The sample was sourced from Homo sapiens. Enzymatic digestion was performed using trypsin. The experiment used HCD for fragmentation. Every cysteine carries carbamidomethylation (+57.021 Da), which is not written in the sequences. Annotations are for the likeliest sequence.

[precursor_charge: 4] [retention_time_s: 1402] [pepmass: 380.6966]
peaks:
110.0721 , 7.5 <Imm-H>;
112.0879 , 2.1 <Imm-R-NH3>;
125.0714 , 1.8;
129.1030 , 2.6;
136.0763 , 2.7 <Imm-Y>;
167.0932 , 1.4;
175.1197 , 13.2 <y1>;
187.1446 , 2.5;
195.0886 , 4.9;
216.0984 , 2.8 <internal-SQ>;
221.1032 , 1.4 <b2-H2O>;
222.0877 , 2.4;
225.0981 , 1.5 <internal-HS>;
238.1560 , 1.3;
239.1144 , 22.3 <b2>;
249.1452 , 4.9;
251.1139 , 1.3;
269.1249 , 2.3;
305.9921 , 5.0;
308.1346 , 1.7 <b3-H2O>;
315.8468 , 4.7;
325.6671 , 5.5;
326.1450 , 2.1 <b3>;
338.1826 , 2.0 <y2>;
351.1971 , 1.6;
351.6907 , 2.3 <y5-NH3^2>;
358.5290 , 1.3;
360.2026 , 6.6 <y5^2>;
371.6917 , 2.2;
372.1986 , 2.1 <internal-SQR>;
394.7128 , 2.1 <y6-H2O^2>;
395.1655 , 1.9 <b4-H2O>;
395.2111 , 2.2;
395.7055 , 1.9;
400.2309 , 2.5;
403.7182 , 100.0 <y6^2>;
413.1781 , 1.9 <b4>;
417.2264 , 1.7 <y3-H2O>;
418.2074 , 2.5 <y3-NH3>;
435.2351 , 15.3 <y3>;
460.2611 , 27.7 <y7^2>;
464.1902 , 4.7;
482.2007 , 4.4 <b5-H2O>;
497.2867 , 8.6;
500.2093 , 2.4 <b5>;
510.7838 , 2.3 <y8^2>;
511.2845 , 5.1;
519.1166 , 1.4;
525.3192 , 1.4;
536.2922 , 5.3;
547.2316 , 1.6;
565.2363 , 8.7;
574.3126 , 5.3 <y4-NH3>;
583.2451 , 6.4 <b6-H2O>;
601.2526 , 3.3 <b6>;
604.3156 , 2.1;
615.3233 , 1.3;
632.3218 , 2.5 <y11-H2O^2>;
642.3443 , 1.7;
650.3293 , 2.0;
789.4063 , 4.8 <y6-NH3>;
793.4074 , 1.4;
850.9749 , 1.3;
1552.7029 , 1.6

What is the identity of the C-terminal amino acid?
Arginine, written R.

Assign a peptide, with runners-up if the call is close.
1) THSSSTISQRPYR	secure

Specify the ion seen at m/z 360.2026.
Peak at m/z 360.2026, assigned y5^2: the last 5 residues (QRPYR), charge 2+.

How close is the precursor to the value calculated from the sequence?
The calculated m/z is 380.6958, so the error is +2.2 ppm.

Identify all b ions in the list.
b2, b3, b4, b5 and b6.